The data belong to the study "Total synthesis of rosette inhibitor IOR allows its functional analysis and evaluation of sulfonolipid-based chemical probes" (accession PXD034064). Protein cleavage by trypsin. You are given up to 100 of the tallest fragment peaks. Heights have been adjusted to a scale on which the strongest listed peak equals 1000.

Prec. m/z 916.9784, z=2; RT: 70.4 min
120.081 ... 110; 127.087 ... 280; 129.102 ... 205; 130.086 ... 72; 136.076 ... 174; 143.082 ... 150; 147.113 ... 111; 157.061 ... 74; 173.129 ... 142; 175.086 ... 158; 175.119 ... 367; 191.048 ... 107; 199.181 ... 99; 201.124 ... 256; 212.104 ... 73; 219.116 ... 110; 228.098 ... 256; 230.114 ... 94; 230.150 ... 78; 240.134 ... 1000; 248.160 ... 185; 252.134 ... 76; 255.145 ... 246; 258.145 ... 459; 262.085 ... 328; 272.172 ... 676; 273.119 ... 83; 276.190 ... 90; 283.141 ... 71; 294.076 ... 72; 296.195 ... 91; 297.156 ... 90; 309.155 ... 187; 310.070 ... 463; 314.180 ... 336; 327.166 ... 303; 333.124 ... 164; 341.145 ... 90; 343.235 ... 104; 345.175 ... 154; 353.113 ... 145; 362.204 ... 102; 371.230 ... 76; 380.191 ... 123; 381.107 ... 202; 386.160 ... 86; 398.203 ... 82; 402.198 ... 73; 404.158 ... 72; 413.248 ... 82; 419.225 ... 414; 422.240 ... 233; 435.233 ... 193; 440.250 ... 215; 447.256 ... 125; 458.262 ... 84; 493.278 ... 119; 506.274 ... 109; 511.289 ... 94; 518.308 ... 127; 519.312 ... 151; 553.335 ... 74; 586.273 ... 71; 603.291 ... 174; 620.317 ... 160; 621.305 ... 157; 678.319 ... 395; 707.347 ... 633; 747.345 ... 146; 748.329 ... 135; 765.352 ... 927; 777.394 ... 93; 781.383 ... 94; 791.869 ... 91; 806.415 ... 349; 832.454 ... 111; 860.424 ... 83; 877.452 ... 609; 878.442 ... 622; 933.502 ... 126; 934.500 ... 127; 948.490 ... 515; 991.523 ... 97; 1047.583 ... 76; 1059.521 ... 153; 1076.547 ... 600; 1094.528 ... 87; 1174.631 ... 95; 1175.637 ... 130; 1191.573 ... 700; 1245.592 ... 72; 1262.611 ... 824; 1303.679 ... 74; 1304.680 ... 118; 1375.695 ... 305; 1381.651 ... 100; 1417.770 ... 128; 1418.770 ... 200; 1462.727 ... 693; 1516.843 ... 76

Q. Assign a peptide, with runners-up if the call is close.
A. GSLISLADQAAVSNAYPR
Match probability: 0.99
Close rivals: n/a

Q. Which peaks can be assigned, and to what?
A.
| m/z | ion |
|---|---|
| 240.134 | b3-H2O |
| 1262.611 | y12 |
| 1191.573 | y11 |
| 1462.727 | y14 |
| 272.172 | y2 |
| 707.347 | y6 |
| 877.452 | y8 |
| 1076.547 | y10 |
| 948.490 | y9 |
| 258.145 | b3 |
| 175.119 | y1 |
| 806.415 | y7 |
| 1375.695 | y13 |
| 201.124 | internal-SL |
| 255.145 | y2-NH3 |
| 440.250 | b5-H2O |
| 435.233 | y3 |
| 136.076 | Imm-Y |
| 603.291 | y5-NH3 |
| 620.317 | y5 |
| 1059.521 | y10-NH3 |
| 143.082 | internal-AA |
| 173.129 | internal-SL-CO |
| 506.274 | y4 |
| 343.235 | a4 |
| 458.262 | b5 |
| 860.424 | y8-NH3 |
| 273.119 | internal-SNA |
| 230.150 | a3 |
| 371.230 | b4 |
| 553.335 | b6-H2O |
| 1245.592 | y12-NH3 |